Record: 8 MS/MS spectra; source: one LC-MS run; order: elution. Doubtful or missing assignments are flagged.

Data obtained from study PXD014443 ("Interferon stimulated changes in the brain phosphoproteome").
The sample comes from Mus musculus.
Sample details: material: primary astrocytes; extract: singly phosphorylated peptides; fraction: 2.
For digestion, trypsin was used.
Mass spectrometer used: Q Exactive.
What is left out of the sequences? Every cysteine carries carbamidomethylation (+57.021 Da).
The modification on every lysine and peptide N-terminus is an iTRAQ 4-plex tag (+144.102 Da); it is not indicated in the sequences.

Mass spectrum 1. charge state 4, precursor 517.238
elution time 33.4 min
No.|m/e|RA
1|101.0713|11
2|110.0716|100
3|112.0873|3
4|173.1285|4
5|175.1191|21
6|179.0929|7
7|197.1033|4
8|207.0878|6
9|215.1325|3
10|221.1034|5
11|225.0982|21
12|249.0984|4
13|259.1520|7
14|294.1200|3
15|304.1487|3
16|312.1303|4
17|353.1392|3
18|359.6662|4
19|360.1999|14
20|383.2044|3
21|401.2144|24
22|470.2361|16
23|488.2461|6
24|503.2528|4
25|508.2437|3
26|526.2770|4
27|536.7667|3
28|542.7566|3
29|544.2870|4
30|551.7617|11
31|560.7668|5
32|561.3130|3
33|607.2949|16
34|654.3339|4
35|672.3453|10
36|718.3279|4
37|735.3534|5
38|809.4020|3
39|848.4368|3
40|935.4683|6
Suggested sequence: NTPSQHSHSIQHS(+79.97)PER
Chance of being right: 99%
Chemical formula: C79[13C]3H129N29[15N]O31P
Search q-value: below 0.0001
Ion assignments: 175.1191 = y1, 401.2144 = y3, 353.1392 = y5^2+, 259.1520 = b1, 360.1999 = b2, 544.2870 = b4, 672.3453 = b5, 809.4020 = b6, 560.7668 = b9^2+, 383.2044 = y3-H2O, 470.2361 = y4-H3PO4, 607.2949 = y5-H3PO4, 304.1487 = y5-H3PO4^2+, 735.3534 = y6-H3PO4, 848.4368 = y7-H3PO4, 935.4683 = y8-H3PO4, 536.7667 = y9-H3PO4^2+, 526.2770 = b4-H2O, 654.3339 = b5-H2O, 508.2437 = b8-H2O^2+, 551.7617 = b9-H2O^2+, 197.1033 = int(HS-CO), 207.0878 = int(HS-H2O), 225.0982 = int(HS), 294.1200 = int(SHS-H2O), 312.1303 = int(SHS), 101.0713 = Imm-Q, 110.0716 = Imm-H, 112.0873 = Imm-R-NH3

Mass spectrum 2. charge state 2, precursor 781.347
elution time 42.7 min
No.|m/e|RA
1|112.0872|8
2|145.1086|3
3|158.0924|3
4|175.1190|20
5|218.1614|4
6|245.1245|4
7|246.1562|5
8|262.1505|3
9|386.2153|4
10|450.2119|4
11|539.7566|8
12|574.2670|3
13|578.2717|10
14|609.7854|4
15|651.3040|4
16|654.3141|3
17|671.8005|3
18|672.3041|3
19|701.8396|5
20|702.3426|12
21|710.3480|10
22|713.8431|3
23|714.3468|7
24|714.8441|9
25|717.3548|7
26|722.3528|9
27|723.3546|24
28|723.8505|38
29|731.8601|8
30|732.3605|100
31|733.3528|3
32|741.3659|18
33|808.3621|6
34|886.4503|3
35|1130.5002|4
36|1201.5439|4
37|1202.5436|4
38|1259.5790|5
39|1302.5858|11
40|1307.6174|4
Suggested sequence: TAS(+79.97)GGRTEQGMSR
Chance of being right: 99%
Chemical formula: C54[13C]3H101N21[15N]O25PS
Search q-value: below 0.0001
Ion assignments: 175.1190 = y1, 262.1505 = y2, 450.2119 = y4, 578.2717 = y5, 808.3621 = y7, 539.7566 = y10^2+, 246.1562 = b1, 158.0924 = y1-NH3, 245.1245 = y2-NH3, 574.2670 = y11-H3PO4^2+, 609.7854 = y12-H3PO4^2+, 386.2153 = b3-H3PO4, 886.4503 = b8-H3PO4, 218.1614 = a1, 732.3605 = precursor-H3PO4^2+, 112.0872 = Imm-R-NH3, 145.1086 = tag ion

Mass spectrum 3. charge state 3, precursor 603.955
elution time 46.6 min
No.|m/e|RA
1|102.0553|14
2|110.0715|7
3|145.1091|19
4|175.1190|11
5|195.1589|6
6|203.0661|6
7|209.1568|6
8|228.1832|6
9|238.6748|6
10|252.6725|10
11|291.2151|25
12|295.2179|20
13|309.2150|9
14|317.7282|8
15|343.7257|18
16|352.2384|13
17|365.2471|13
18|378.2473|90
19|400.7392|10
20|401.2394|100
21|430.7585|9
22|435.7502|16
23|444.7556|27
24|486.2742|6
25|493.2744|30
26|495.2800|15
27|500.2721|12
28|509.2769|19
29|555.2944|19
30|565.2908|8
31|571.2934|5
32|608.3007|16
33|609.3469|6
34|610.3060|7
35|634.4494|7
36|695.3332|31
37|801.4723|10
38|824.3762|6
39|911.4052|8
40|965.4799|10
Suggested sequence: KSLS(+79.97)DSESDDSK
Chance of being right: 99%
Chemical formula: C62[13C]9H121N17[15N]3O32P
Ion assignments: 291.2151 = y1, 378.2473 = y2, 493.2744 = y3, 608.3007 = y4, 695.3332 = y5, 824.3762 = y6, 911.4052 = y7, 209.1568 = b1^2+, 252.6725 = b2^2+, 309.2150 = b3^2+, 343.7257 = b4-H3PO4^2+, 801.4723 = b5-H3PO4, 401.2394 = b5-H3PO4^2+, 444.7556 = b6-H3PO4^2+, 509.2769 = b7-H3PO4^2+, 610.3060 = b9-H3PO4^2+, 571.2934 = precursor-H3PO4^3+, 203.0661 = int(DS), 102.0553 = Imm-E, 145.1091 = tag ion

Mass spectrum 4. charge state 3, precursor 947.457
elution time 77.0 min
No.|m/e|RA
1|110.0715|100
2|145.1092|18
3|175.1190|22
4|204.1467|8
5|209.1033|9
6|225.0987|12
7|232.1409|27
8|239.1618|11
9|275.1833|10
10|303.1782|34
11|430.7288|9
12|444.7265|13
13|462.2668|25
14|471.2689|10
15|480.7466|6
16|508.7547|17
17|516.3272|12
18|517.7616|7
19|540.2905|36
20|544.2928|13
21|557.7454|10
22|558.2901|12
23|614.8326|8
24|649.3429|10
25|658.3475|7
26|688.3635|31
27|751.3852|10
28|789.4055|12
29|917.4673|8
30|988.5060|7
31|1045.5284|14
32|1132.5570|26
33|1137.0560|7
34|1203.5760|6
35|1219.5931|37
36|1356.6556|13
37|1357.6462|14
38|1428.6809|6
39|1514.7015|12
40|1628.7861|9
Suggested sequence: SAPAS(+79.97)PNHAGVLSAHSSGAQTPESLSR
Chance of being right: 99%
Chemical formula: C112[13C]3H187N37[15N]O44P
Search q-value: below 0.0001
Ion assignments: 175.1190 = y1, 462.2668 = y4, 688.3635 = y6, 789.4055 = y7, 917.4673 = y8, 988.5060 = y9, 1045.5284 = y10, 1132.5570 = y11, 1219.5931 = y12, 1356.6556 = y13, 232.1409 = b1, 303.1782 = b2, 471.2689 = b4, 557.7454 = b10^2+, 540.2905 = b5-H3PO4, 751.3852 = b7-H3PO4, 444.7265 = b8-H3PO4^2+, 508.7547 = b10-H3PO4^2+, 558.2901 = b11-H3PO4^2+, 614.8326 = b12-H3PO4^2+, 658.3475 = b13-H3PO4^2+, 204.1467 = a1, 275.1833 = a2, 209.1033 = int(HA), 225.0987 = int(HS), 110.0715 = Imm-H, 145.1092 = tag ion

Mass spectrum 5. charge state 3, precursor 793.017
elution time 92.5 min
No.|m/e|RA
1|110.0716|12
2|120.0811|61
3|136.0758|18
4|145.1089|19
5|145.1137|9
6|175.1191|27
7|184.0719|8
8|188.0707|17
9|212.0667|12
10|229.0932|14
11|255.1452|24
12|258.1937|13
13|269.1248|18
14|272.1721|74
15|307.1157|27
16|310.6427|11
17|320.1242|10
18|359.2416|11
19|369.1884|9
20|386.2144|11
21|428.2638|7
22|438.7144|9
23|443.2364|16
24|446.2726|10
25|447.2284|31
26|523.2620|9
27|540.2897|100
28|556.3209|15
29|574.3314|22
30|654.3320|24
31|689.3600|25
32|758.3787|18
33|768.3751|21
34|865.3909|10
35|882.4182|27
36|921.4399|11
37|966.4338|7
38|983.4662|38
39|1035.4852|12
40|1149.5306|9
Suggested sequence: LTSQDS(+79.97)YNNFTNNNPGNPR
Chance of being right: 99%
Chemical formula: C93[13C]3H146N30[15N]O38P
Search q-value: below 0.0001
Ion assignments: 175.1191 = y1, 272.1721 = y2, 386.2144 = y3, 443.2364 = y4, 540.2897 = y5, 654.3320 = y6, 768.3751 = y7, 882.4182 = y8, 983.4662 = y9, 258.1937 = b1, 359.2416 = b2, 446.2726 = b3, 574.3314 = b4, 689.3600 = b5, 255.1452 = y2-NH3, 369.1884 = y3-NH3, 523.2620 = y5-NH3, 865.3909 = y8-NH3, 966.4338 = y9-NH3, 428.2638 = b3-H2O, 556.3209 = b4-H2O, 758.3787 = b6-H3PO4, 921.4399 = b7-H3PO4, 1035.4852 = b8-H3PO4, 1149.5306 = b9-H3PO4, 229.0932 = int(NN), 269.1248 = int(NPG), 120.0811 = Imm-F, 136.0758 = Imm-Y, 145.1089 = tag ion

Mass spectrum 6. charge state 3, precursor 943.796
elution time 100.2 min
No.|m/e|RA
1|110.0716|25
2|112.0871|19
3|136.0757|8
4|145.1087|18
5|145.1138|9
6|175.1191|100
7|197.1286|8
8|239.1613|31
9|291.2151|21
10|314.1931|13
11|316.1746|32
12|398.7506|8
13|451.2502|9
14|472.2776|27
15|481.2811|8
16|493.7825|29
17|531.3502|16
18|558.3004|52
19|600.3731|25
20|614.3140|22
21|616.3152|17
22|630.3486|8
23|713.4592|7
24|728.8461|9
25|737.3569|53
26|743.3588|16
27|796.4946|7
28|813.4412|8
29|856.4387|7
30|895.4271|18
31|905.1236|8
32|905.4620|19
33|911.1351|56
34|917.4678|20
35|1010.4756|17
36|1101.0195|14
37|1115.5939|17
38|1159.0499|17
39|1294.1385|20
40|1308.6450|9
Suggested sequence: KNS(+79.97)ITEISDNEDELLEYHRR
Chance of being right: 60%
Not ruled out: KNSITEIS(+79.97)DNEDELLEYHRR - 15%; KNSIT(+79.97)EISDNEDELLEYHRR - 10%
The peaks do not settle the modification site.
Ion assignments (first sequence): 175.1191 = y1, 316.1746 = y4^2+, 493.7825 = y7^2+, 1115.5939 = y8, 558.3004 = y8^2+, 737.3569 = y11^2+, 531.3502 = b2, 314.1931 = y2-NH3, 451.2502 = y3-NH3, 614.3140 = y4-NH3, 743.3588 = y5-NH3, 856.4387 = y6-NH3, 728.8461 = y11-NH3^2+, 1101.0195 = y18-H3PO4^2+, 600.3731 = b3-H3PO4, 713.4592 = b4-H3PO4, 472.2776 = b6-H3PO4^2+, 911.1351 = precursor-H3PO4^3+, 110.0716 = Imm-H, 112.0871 = Imm-R-NH3, 136.0757 = Imm-Y, 145.1087 = tag ion

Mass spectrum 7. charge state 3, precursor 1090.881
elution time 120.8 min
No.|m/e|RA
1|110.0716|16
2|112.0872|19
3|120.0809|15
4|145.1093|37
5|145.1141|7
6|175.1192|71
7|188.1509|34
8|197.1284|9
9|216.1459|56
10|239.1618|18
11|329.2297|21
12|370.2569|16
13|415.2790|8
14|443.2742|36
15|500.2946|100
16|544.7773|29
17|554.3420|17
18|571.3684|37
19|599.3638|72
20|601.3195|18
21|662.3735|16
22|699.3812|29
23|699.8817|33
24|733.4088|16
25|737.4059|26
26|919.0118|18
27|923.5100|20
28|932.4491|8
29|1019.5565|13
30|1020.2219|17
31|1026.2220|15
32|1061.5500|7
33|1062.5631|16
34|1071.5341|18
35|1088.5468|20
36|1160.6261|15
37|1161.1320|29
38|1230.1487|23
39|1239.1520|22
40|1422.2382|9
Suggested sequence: ALNGVSS(+79.97)PVSSNPKS(+79.97)PVLPEEAPFSRR
Chance of being right: 60%
Not ruled out: ALNGVS(+79.97)SPVSSNPKS(+79.97)PVLPEEAPFSRR - 20%; ALNGVSS(+79.97)PVSS(+79.97)NPKSPVLPEEAPFSRR - 5%; ALNGVSS(+79.97)PVS(+79.97)SNPKSPVLPEEAPFSRR - 5%
The peaks do not settle the modification site.
Ion assignments (first sequence): 175.1192 = y1, 662.3735 = y5, 733.4088 = y6, 1088.5468 = y9, 544.7773 = y9^2+, 601.3195 = y10^2+, 699.3812 = y12^2+, 216.1459 = b1, 329.2297 = b2, 443.2742 = b3, 500.2946 = b4, 599.3638 = b5, 1062.5631 = y18-H3PO4^2+, 1160.6261 = y20-H3PO4^2+, 188.1509 = a1, 415.2790 = a3, 571.3684 = a5, 197.1284 = int(PV), 370.2569 = int(PK), 112.0872 = Imm-R-NH3, 120.0809 = Imm-F, 145.1093 = tag ion, 699.8817 = y12^2+ isotope, 1161.1320 = y20-H3PO4^2+ isotope

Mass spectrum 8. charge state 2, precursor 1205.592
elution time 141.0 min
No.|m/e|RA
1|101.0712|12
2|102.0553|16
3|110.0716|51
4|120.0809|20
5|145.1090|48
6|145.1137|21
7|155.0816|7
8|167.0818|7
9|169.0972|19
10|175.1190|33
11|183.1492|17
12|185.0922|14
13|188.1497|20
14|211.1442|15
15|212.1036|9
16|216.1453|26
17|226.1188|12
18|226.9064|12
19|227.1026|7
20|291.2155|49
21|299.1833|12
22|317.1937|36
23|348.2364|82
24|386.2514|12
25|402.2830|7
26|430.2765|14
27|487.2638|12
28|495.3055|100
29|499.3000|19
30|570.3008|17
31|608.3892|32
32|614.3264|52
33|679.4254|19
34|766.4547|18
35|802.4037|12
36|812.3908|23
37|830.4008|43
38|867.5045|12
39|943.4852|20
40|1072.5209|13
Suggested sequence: ATLS(+79.97)DSEIETNSATSAIFGK
Chance of being right: 90%
Not ruled out: ATLSDS(+79.97)EIETNSATSAIFGK - 5%
The peaks do not settle the modification site.
Chemical formula: C94[13C]6H165N24[15N]2O40P
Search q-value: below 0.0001
Ion assignments (first sequence): 291.2155 = y1, 348.2364 = y2, 495.3055 = y3, 608.3892 = y4, 679.4254 = y5, 766.4547 = y6, 867.5045 = y7, 216.1453 = b1, 317.1937 = b2, 430.2765 = b3, 299.1833 = b2-H2O, 499.3000 = b4-H3PO4, 614.3264 = b5-H3PO4, 830.4008 = b7-H3PO4, 943.4852 = b8-H3PO4, 1072.5209 = b9-H3PO4, 188.1497 = a1, 402.2830 = a3, 102.0553 = Imm-E, 120.0809 = Imm-F, 145.1090 = tag ion